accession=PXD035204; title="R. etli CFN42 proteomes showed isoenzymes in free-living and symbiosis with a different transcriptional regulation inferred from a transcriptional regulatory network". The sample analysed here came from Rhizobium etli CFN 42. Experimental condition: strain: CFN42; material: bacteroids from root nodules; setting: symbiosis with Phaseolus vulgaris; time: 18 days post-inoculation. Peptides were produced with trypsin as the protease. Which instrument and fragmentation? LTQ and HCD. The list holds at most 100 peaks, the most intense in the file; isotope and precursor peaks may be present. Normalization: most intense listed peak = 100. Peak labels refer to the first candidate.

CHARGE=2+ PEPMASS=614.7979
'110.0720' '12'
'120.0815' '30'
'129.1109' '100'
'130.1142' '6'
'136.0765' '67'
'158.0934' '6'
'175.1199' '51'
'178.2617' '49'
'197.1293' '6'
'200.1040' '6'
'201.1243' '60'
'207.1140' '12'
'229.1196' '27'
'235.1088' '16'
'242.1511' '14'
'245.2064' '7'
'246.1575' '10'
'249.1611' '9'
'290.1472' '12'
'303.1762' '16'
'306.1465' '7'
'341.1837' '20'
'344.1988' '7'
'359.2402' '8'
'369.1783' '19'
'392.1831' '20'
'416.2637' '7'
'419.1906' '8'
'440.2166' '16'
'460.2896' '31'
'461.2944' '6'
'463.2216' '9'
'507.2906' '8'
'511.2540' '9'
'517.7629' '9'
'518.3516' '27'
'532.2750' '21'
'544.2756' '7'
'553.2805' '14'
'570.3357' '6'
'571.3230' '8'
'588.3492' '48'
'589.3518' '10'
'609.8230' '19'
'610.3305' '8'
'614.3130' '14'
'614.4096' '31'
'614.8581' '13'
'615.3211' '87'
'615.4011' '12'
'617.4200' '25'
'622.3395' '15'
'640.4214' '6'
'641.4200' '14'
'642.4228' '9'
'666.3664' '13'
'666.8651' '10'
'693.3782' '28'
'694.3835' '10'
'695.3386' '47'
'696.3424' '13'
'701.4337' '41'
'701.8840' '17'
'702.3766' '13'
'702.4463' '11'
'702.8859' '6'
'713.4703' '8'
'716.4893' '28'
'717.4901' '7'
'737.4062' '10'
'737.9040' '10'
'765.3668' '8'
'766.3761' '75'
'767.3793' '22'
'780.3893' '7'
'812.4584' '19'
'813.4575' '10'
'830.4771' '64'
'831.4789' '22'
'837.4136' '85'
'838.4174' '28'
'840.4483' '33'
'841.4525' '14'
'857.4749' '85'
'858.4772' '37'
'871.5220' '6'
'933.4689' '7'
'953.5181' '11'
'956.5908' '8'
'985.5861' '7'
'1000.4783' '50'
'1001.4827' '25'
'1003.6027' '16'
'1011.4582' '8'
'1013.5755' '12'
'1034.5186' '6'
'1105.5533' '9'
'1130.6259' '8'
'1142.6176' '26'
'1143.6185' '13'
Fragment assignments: 837.41 [y(7)], 766.38 [y(6)], 136.08 [imm(Y)], 201.12 [a(2)], 175.12 [y(1)], 1000.48 [y(8)], 695.34 [y(5)], 838.42 [y(7) 13C], 229.12 [b(2)], 1001.48 [y(8) 13C], 767.38 [y(6) 13C], 532.28 [y(4)], 392.18 [b(3)], 696.34 [y(5) 13C], 290.15 [y(2)], 463.22 [b(4)], 419.19 [y(3)], 306.15 [int(YAA)], 158.09 [y(1)-NH3]
Best match: DLYAAYLEDR 0.99
Mass error: +3.3 ppm
Intensity explained: 30%